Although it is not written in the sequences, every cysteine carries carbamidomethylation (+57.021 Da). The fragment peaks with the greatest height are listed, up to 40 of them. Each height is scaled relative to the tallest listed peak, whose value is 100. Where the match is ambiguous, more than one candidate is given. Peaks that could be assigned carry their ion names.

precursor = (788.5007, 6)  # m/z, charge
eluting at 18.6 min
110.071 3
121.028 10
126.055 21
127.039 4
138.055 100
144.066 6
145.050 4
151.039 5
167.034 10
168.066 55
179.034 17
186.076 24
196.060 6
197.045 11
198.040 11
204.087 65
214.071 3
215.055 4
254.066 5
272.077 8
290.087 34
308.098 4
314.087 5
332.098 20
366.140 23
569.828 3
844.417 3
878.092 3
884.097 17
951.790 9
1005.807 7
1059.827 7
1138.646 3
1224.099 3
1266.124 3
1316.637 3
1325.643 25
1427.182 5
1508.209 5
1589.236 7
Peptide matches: no reliable match
Measured neutral mass: 4724.961 Da

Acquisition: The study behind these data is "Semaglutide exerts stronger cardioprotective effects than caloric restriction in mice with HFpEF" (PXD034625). Organism(s): Mus musculus. Experimental condition: material: blood plasma. Digest: trypsin. The data were collected using HCD fragmentation.